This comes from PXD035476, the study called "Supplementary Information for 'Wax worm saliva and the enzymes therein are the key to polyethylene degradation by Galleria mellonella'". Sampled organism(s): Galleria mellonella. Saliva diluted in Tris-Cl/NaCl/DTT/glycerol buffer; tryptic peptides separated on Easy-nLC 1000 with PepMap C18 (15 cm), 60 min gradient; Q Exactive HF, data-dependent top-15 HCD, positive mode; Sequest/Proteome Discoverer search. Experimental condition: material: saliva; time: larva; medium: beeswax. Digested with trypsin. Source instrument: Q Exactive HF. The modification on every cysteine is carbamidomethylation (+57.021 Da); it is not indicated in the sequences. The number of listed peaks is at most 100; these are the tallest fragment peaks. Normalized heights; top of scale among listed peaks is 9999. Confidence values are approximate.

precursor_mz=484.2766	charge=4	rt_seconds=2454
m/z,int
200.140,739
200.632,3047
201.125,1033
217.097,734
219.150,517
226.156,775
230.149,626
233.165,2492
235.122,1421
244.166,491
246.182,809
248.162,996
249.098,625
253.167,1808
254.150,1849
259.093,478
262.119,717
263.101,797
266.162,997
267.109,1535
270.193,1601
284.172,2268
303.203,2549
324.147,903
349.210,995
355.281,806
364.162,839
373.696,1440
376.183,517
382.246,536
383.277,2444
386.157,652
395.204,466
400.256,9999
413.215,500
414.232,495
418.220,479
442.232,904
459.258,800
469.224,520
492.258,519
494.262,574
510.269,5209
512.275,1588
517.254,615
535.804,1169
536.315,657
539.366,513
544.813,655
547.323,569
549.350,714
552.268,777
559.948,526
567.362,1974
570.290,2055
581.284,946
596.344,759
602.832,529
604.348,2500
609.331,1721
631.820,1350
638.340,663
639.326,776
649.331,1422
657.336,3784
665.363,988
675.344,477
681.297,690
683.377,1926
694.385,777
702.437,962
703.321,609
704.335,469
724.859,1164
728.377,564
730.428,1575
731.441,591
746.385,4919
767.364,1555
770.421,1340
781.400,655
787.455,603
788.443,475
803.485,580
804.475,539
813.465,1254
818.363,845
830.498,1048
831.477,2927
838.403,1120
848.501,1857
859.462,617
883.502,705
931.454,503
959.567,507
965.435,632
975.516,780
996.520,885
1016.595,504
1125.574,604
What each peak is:
y(4) 400.26
y(4)++ 200.63
b(7) 831.48
y(3) 303.20
y(6) 604.35
b(3) 383.28
b(5) 567.36
PGV internal 254.15
b(2)-NH3 253.17
b(10)++ 609.33
b(2) 270.19
b(6) 730.43
b(7)-H2O 813.47
b(9)-H2O++ 535.80
y(2) 246.18
a(3) 355.28
y(9) 975.52
b(12)++ 694.39
b(5)-H2O 549.35
b(9)++ 544.81
y(5) 547.32
y(4)-H2O 382.25
y(11)++ 602.83
a(5) 539.37
b(8) 959.57
Leading candidate: LRLPSYTKEELGFPGVK (high, 99%)
Monoisotopic mass: 1933.0673 Da
Mass error: +5.2 ppm
Explained intensity: 36%
Cleavages seen: 13 of 16
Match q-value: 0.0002
Protein match: Basic juvenile hormone-suppressible protein 2-like (LOC113516016, A0A6J1WMG8)
Residues: 447-463
Neutral mass: 1933.077 Da
Residues the ladder does not order: L1-R2, P4-S5, V16-K17
Likely co-fragmented peptide: LFNLWHEHLPHYTTK (4+), giving y(2) 248.16, y(3) 349.21, y(4) 512.28, y(5) 649.33, y(6) 746.39, y(9) 1125.57